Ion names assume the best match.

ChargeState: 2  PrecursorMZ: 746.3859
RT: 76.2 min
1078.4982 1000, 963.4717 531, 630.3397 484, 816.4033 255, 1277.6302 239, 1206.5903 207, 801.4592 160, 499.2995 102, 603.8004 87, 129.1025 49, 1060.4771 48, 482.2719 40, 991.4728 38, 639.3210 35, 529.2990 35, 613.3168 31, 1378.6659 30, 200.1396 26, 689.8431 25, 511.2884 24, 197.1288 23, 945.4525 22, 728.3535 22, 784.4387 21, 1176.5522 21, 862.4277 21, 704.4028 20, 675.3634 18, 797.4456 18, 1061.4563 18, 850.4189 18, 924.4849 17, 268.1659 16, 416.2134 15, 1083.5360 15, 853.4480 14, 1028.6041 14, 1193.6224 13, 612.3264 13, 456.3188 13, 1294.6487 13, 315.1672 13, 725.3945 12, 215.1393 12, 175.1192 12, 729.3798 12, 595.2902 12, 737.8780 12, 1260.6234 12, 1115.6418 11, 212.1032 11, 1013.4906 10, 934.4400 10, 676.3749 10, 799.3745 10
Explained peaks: y1 175.1192, b2-H2O 197.1288, internal AK 200.1396, internal PN 212.1032, b2 215.1393, b3-H2O 268.1659, internal AKD 315.1672, internal TAKD 416.2134, y4-NH3 482.2719, y4 499.2995, b5-H2O 511.2884, b5 529.2990, y10-NH3(2+) 595.2902, y10(2+) 603.8004, y5-NH3 613.3168, y5 630.3397, y11(2+) 639.3210, y12(2+) 689.8431, precursor-NH3(2+) 737.8780, y7-NH3 799.3745, y7 816.4033, b8 862.4277, y8-H2O 945.4525, y8 963.4717, y9 1078.4982, y10 1206.5903, y11 1277.6302
Potential peptides:
#1 LTAKDFADMPNLR	firm
Formula: C65H106N18O20S | Theoretical neutral mass: 1490.7551 Da | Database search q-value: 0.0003 | Protein's organism: Mus musculus | Precursor neutral mass: 1490.757 Da | Residues the ladder does not order: A7-D8, P10-L12

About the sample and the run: The sample analysed here came from Mus musculus. Conditions of this sample: strain: CBB6F1; material: mandible (dentary); genotype: wild type; treatment: post-mortem at 21 °C; time: 24 h post-mortem. The protein sample was treated with trypsin for digestion. Data acquired on Q Exactive.